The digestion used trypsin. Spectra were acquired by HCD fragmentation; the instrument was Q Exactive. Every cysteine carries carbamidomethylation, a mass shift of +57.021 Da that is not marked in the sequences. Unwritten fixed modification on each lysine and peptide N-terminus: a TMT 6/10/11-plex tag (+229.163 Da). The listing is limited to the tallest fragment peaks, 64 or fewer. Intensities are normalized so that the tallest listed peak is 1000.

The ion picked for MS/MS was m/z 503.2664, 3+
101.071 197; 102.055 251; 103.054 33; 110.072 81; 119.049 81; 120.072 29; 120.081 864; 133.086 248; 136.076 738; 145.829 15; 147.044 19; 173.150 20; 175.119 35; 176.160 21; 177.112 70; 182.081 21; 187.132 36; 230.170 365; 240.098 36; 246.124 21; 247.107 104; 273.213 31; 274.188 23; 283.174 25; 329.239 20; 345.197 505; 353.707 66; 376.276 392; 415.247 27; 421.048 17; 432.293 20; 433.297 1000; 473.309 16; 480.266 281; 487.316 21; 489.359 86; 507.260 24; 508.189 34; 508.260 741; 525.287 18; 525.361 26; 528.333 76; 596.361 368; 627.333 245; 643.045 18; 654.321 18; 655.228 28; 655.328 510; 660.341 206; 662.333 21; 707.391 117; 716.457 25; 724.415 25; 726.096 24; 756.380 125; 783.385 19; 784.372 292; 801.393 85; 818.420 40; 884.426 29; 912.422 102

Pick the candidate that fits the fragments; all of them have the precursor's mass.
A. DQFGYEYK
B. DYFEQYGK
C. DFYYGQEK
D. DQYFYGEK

Which one? B, DYFEQYGK. Compare the matched b and y ions: 2 for A, 9 for B, 3 for C and 3 for D.

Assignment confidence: 99%
Ions assigned:
- 101.07: immonium Q
- 102.06: immonium E
- 120.08: immonium F
- 136.08: immonium Y
- 230.17: intact tag
- 345.20: b1
- 376.28: y1
- 433.30: y2
- 480.27: a2
- 508.26: b2
- 596.36: y3
- 627.33: a3
- 655.33: b3
- 707.39: y4-NH3
- 724.42: y4
- 756.38: a4
- 784.37: b4
- 912.42: b5